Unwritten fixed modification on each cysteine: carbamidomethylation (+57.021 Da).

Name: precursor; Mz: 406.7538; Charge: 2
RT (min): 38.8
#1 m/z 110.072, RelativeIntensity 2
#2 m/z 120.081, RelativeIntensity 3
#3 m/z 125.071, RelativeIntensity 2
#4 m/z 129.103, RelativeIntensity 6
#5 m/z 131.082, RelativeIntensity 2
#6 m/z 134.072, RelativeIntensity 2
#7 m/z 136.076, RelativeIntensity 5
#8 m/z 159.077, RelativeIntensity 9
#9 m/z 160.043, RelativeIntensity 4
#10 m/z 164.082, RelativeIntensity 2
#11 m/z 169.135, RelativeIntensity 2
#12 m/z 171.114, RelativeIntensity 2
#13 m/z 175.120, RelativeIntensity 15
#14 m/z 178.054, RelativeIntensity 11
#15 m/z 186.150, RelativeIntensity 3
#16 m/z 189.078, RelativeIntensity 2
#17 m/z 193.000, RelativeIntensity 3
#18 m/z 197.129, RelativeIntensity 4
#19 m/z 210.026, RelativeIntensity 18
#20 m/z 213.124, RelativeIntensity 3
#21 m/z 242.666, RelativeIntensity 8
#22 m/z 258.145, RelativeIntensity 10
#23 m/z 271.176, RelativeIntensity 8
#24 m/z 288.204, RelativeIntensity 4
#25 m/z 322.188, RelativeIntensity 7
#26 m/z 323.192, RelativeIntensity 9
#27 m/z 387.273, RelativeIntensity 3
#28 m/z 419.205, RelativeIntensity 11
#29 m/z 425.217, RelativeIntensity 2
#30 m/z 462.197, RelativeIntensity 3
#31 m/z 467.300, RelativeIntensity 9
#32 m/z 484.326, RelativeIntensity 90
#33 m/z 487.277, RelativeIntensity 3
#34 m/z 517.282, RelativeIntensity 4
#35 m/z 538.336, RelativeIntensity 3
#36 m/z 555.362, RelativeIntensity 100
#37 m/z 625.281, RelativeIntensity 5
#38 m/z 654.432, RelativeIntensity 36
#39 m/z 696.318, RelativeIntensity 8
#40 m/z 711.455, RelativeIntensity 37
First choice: TGVAPVLR - 0.99
Calculated mass: 811.4916 Da | Precursor error: +1.8 ppm | Intensity explained: 74% | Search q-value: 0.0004 | Protein: Photosystem I reaction center subunit XI, chloroplastic (CHLRE_12g486300v5, A8IL32) | Observed mass: 811.493 Da
Fragment annotation: 175.120: y1, 288.204: y2, 387.273: y3, 484.326: y4, 242.666: y4^2+, 555.362: y5, 654.432: y6, 711.455: y7, 159.077: b2, 258.145: b3, 271.176: y2-NH3, 467.300: y4-NH3, 538.336: y5-NH3, 131.082: a2, 169.135: internal PV-CO, 171.114: internal VA, 197.129: internal PV

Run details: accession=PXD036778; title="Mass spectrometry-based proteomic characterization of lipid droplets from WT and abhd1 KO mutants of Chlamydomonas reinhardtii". Sampled organism(s): Chlamydomonas reinhardtii. Conditions of this sample: material: isolated lipid droplets; treatment: nitrogen starvation; genotype: wild type. Proteolysis was carried out with trypsin. Spectrometer: Q Exactive HF.